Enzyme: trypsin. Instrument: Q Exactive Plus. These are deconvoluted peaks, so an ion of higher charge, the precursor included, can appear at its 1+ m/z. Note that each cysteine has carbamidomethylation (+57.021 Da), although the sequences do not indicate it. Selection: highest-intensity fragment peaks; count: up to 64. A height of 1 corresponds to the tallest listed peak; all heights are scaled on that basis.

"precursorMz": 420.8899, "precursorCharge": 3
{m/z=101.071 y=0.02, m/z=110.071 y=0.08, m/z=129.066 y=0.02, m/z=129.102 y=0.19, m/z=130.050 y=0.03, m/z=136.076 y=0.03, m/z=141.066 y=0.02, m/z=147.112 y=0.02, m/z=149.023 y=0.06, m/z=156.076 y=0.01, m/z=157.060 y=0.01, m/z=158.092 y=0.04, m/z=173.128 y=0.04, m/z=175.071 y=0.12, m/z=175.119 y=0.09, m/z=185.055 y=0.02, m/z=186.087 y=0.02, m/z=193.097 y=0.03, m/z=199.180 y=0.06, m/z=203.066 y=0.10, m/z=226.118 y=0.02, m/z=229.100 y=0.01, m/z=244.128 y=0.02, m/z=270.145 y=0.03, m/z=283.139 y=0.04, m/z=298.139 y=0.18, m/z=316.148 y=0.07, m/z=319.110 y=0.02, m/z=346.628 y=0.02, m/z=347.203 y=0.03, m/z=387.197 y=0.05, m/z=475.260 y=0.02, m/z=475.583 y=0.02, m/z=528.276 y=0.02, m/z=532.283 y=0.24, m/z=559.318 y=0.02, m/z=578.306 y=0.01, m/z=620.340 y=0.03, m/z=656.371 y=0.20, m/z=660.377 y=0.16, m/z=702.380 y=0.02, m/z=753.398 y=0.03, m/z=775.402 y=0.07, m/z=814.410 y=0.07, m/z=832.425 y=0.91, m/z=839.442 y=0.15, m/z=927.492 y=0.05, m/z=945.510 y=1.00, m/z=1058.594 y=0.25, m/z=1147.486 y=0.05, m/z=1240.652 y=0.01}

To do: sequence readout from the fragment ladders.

Neutral mass 1259.648 Da (precursor m/z 420.8899, 3+).

In the y series, reading runs from the C-terminus and begins at water plus a proton (19.018):
y1 175.119: +156.101 = R
y3 347.203: +172.084 = a gap that may be A + T (this step gives no order)
y4 475.260: +128.057 = Q
y5 532.283: +57.023 = G
y6 660.377: +128.094 = K
y7 775.402: +115.025 = D
y8 832.425: +57.023 = G
y9 945.510: +113.085 = L/I
y10 1058.594: +113.084 = L/I
From the final y ion to the whole peptide (MH+): 202.06 = a gap that may be A + M, or D + S (this step gives no order)

b-ion series, N-terminus onward, starting at 1.007 (a proton):
b2 203.066: +202.059 = a gap that may be A + M, or D + S (this step gives no order)
b3 316.148: +113.082 = L/I

Putting the steps together: (202.059 Da)LLGDKGQ(172.084 Da)R. This is not a full sequence. Read L as L or I.

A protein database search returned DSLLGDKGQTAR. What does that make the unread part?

202.059 Da is DS, whose residues add up to 202.059.
172.084 Da is TA, whose residues add up to 172.085.
Peptide mass: 1259.647 Da (calculated).

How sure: near certain
Peak identities: 101.071 is immonium Q; 158.092 is y1-NH3; 175.071 is a2; 175.119 is y1; 185.055 is b2-H2O; 186.087 is int GQ; 203.066 is b2; 244.128 is int DK; 298.139 is b3-H2O; 316.148 is b3; 347.203 is y3; 475.260 is y4; 532.283 is y5; 660.377 is y6; 775.402 is y7; 814.410 is y8-H2O; 832.425 is y8; 927.492 is y9-H2O; 945.510 is y9; 1058.594 is y10